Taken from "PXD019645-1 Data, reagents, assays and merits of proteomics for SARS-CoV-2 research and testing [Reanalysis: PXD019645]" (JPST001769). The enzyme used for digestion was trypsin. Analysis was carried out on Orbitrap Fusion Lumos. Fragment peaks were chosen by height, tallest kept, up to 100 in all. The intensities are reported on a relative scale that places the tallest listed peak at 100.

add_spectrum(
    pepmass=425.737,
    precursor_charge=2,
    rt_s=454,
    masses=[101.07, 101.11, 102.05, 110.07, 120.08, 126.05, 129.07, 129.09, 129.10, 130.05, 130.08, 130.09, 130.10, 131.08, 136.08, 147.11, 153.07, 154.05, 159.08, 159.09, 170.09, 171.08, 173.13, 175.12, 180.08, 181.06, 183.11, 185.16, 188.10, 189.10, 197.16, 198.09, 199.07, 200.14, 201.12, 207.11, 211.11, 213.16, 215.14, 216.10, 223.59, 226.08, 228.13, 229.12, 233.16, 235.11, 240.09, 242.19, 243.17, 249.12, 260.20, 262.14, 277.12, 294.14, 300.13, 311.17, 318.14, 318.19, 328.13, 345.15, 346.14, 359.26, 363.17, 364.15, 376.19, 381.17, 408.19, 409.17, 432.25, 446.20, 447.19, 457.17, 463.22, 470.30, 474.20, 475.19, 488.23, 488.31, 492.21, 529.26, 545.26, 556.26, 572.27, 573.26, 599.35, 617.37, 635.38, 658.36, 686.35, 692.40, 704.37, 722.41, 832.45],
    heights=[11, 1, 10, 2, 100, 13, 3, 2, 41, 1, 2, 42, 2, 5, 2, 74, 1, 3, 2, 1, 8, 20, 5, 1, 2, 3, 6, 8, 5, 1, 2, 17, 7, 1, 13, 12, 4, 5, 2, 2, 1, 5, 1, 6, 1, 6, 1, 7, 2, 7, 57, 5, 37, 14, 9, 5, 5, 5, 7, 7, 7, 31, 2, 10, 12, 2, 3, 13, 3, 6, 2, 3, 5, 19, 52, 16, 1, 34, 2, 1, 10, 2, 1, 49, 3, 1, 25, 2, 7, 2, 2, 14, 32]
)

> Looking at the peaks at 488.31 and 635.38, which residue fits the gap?
Gap 147.07: phenylalanine (F), residue mass 147.07.

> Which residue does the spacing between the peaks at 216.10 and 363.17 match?
Taking the difference yields 147.07, in agreement with phenylalanine (F), residue mass 147.07.

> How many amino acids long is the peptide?
7 residues in total.

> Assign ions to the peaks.
ion	m/z
a_1	101.07
imm. K	101.11
imm. E	102.05
imm. F	120.08
y_1-H2O	129.10
y_1-NH3	130.09
y_1	147.11
int(VL-CO)	185.16
a_2	188.10
b_2-H2O	198.09
b_2-NH3	199.07
int(EV-CO)	201.12
int(SF-CO)	207.11
int(EV-H2O)	211.11
int(VL)	213.16
b_2	216.10
int(EV)	229.12
int(SF)	235.11
y_2-H2O	242.19
y_2-NH3	243.17
int(FE-CO)	249.12
y_2	260.20
int(FE)	277.12
y_5++	318.19
b_3-H2O	345.15
b_3-NH3	346.14
y_3	359.26
b_3	363.17
int(SFE)	364.15
int(FEV)	376.19
int(SFEV)	463.22
y_4-H2O	470.30
b_4-H2O	474.20
b_4-NH3	475.19
y_4	488.31
b_4	492.21
b_5-H2O	573.26
y_5-H2O	617.37
y_5	635.38
b_6-H2O	686.35
y_6	722.41

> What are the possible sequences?
1. QSFEVLK [firm, 99%]

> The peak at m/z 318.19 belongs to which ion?
That peak, m/z 318.19, is y_5++: the last 5 residues (FEVLK), charge 2+.

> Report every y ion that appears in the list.
y1, y2, y3, y4, y5 and y6.

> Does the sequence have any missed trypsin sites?
No missed sites.

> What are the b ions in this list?
b2, b3 and b4.